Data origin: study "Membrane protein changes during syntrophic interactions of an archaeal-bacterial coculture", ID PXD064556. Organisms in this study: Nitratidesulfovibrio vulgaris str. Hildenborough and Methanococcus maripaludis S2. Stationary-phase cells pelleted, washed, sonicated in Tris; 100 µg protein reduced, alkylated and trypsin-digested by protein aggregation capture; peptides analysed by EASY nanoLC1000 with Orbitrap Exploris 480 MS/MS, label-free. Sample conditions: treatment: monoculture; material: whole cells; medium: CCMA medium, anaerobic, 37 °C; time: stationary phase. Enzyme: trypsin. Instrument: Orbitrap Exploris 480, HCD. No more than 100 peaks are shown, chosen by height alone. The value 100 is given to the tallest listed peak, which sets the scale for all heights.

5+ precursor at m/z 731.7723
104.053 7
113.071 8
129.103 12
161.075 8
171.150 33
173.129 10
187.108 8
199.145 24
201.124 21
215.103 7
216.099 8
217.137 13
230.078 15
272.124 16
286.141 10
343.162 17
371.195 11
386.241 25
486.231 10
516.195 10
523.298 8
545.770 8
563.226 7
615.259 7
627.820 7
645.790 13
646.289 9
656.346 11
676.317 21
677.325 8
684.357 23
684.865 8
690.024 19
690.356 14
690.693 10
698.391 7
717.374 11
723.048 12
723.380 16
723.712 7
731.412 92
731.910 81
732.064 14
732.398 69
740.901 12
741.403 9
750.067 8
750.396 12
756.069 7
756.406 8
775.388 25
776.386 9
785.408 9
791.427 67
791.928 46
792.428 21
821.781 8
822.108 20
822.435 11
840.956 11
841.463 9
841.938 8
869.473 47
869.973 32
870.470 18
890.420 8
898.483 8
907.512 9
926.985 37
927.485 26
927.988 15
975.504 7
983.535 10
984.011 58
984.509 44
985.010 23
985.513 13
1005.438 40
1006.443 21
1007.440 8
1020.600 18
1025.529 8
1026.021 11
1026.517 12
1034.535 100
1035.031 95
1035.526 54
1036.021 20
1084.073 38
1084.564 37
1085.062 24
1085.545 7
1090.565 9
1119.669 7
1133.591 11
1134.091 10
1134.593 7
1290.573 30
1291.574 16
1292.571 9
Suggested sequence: GMDKMLVDDLGDVVVTNDGVTILREMSVEHPAAK - 99%
PTMs: none
Monoisotopic mass: 3653.8103 Da
Precursor mass error: +4.0 ppm
Bond coverage: 19 of 33
Annotation:
  104.053 imm M
  129.103 y1-H2O
  161.075 a2
  171.150 VV-CO internal
  187.108 SV internal
  199.145 VV internal
  201.124 y2-NH3
  215.103 VD internal
  216.099 TN internal
  230.078 ND internal
  272.124 GDV internal
  286.141 DLG internal
  371.195 GDVV internal
  386.241 y4
  523.298 y5
  563.226 b5
  627.820 y11(2+)
  645.790 b12(2+)
  646.289 b12(2+)+i
  656.346 y18(3+)
  676.317 b6
  677.325 b6+i
  684.357 y12(2+)
  684.865 y12(2+)+i
  690.024 y19(3+)
  690.356 y19(3+)+i
  690.693 y19(3+)+2i
  723.048 y20(3+)
  723.380 y20(3+)+i
  723.712 y20(3+)+2i
  740.901 y13(2+)
  741.403 y13(2+)+i
  756.069 y21(3+)
  756.406 y21(3+)+i
  775.388 b7
  776.386 b7+i
  791.427 y14(2+)
  791.928 y14(2+)+i
  792.428 y14(2+)+2i
  840.956 y15(2+)
  841.463 y15(2+)+i
  869.473 y16(2+)
  869.973 y16(2+)+i
  870.470 y16(2+)+2i
  890.420 b8
  926.985 y17(2+)
  927.485 y17(2+)+i
  927.988 y17(2+)+2i
  975.504 y18-NH3(2+)
  984.011 y18(2+)
  984.509 y18(2+)+i
  985.010 y18(2+)+2i
  985.513 y18(2+)+3i
  1005.438 b9
  1006.443 b9+i
  1007.440 b9+2i
  1025.529 y19-H2O(2+)
  1034.535 y19(2+)
  1035.031 y19(2+)+i
  1035.526 y19(2+)+2i
  1036.021 y19(2+)+3i
  1084.073 y20(2+)
  1133.591 y21(2+)
  1134.091 y21(2+)+i
  1134.593 y21(2+)+2i
  1290.573 b12
  1291.574 b12+i
  1292.571 b12+2i